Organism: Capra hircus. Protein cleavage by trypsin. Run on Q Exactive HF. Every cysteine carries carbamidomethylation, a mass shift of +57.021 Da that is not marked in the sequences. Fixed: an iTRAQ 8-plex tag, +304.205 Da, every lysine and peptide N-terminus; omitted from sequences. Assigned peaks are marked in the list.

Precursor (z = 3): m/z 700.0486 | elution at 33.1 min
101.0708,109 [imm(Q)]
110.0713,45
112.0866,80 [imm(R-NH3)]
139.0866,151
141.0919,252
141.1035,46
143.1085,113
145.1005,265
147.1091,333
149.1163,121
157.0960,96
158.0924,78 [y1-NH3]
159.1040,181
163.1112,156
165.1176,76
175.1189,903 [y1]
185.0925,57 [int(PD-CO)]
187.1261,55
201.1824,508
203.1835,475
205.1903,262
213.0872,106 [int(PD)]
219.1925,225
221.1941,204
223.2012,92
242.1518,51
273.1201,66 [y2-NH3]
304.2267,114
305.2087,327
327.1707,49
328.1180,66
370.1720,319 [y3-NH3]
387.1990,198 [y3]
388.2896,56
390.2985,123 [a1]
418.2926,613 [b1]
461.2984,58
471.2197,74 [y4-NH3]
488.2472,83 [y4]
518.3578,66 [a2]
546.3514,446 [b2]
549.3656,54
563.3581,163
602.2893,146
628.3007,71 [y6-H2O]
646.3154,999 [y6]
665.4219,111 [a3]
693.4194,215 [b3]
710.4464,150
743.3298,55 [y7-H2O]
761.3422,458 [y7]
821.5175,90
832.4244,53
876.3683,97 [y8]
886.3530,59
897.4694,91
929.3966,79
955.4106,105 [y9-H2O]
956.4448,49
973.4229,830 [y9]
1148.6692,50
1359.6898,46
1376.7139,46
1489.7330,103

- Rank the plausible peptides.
  IQFKPDDGTTPDR
Estimated confidence: 99%

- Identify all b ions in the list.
  b1, b2 and b3.